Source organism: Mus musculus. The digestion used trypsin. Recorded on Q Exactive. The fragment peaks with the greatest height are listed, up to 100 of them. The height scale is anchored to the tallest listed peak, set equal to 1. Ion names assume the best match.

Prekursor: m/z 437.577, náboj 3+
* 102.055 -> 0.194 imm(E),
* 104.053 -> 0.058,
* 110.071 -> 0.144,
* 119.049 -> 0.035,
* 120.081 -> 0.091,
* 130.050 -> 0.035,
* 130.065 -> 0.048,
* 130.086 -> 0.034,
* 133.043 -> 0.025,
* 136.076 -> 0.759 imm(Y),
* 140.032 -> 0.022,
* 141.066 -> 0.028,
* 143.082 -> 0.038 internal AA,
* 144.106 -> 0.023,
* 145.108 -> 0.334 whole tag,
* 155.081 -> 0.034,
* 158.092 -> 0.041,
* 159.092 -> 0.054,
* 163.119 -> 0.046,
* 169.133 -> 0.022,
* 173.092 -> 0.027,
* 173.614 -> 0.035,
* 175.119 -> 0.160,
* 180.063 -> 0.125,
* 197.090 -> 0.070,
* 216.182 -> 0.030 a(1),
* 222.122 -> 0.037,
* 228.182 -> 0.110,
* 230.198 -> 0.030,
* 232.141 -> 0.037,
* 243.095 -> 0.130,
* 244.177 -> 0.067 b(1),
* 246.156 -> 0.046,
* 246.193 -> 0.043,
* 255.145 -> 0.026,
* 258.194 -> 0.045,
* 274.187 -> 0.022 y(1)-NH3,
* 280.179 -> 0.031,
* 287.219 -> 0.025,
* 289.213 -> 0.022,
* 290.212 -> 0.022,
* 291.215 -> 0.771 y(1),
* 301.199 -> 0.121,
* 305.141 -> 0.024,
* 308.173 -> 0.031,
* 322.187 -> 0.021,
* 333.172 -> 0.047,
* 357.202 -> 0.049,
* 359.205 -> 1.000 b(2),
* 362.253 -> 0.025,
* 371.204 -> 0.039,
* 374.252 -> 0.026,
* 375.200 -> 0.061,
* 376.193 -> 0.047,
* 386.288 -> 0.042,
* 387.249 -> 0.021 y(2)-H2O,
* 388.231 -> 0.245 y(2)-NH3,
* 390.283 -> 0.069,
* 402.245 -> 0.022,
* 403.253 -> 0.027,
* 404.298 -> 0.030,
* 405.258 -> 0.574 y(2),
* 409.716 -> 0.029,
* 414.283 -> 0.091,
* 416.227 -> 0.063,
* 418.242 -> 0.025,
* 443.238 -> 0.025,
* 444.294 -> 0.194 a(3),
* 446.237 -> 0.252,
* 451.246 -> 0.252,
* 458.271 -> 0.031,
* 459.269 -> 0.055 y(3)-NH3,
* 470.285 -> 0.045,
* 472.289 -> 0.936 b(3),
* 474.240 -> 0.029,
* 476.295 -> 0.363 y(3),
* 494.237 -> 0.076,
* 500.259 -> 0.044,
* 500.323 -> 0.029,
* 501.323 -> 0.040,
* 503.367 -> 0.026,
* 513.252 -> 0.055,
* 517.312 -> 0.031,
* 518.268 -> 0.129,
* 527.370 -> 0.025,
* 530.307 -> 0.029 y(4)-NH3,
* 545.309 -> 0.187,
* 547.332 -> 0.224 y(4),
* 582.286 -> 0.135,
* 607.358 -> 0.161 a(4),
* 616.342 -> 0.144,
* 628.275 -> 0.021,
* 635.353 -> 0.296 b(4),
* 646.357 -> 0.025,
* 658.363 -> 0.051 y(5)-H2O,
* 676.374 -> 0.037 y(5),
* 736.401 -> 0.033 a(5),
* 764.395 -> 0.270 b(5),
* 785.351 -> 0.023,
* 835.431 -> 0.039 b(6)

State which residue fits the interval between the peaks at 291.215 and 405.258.
Observed 114.043, residue mass 114.043, matched to asparagine (N).

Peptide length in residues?
Peptide length = 9 residues.

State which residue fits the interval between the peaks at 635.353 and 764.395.
The gap equals 129.042 and corresponds to glutamate (E), which has a residue mass of 129.043.

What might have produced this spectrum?
[+144.1021]-VDLYEAANK[+144.1021] (99%)

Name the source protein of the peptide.
Prostaglandin E synthase 2 (Ptges2, Q8BWM0), residues 304 to 312.